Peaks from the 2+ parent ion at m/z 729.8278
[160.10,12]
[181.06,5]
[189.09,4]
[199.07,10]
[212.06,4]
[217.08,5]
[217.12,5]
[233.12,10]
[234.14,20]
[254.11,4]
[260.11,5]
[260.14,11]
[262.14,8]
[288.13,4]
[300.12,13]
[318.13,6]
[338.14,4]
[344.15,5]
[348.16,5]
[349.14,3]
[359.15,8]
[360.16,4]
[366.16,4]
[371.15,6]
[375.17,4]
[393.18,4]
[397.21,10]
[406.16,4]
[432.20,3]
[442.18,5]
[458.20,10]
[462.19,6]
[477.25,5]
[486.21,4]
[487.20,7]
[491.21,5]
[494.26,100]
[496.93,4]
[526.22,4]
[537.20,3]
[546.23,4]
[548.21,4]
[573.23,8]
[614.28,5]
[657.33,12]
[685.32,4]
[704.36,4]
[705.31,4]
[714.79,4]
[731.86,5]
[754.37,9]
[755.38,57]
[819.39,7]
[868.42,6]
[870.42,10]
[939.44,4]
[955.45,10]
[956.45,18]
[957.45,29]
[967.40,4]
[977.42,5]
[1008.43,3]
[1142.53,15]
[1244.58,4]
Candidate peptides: {"ESTWSNPYPYSK": "high, 99%"}
Mods: none
Formula: C67H91N15O22
Monoisotopic mass: 1457.6463 Da
Matched intensity: 37%
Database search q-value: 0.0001
Measured neutral mass: 1457.641 Da
Labelled peaks:
[160.10,12] "?"
[181.06,5] "?"
[189.09,4] "?"
[199.07,10] "b2-H2O+"
[212.06,4] "?"
[217.08,5] "?"
[217.12,5] "y2-NH3+"
[233.12,10] "?"
[234.14,20] "y2+"
[254.11,4] "?"
[260.11,5] "?"
[260.14,11] "?"
[262.14,8] "?"
[288.13,4] "?"
[300.12,13] "b3-H2O+"
[318.13,6] "b3+"
[338.14,4] "?"
[344.15,5] "?"
[348.16,5] "int(PYS)"
[349.14,3] "?"
[359.15,8] "?"
[360.16,4] "?"
[366.16,4] "?"
[371.15,6] "?"
[375.17,4] "?"
[393.18,4] "?"
[397.21,10] "y3+"
[406.16,4] "?"
[432.20,3] "?"
[442.18,5] "?"
[458.20,10] "?"
[462.19,6] "?"
[477.25,5] "?"
[486.21,4] "?"
[487.20,7] "?"
[491.21,5] "?"
[494.26,100] "y4+"
[496.93,4] "?"
[526.22,4] "?"
[537.20,3] "?"
[546.23,4] "?"
[548.21,4] "?"
[573.23,8] "b5-H2O+"
[614.28,5] "?"
[657.33,12] "y5+"
[685.32,4] "?"
[704.36,4] "?"
[705.31,4] "?"
[714.79,4] "?"
[731.86,5] "?"
[754.37,9] "y6+"
[755.38,57] "?"
[819.39,7] "?"
[868.42,6] "y7+"
[870.42,10] "?"
[939.44,4] "?"
[955.45,10] "y8+"
[956.45,18] "?"
[957.45,29] "?"
[967.40,4] "?"
[977.42,5] "?"
[1008.43,3] "?"
[1142.53,15] "?"
[1244.58,4] "?"

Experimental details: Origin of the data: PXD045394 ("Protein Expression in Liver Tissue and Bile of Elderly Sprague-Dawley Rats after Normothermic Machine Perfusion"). Material from Rattus norvegicus was analysed. Conditions of this sample: strain: Sprague-Dawley; material: liver tissue. Digest: trypsin. The spectra were recorded on impact II.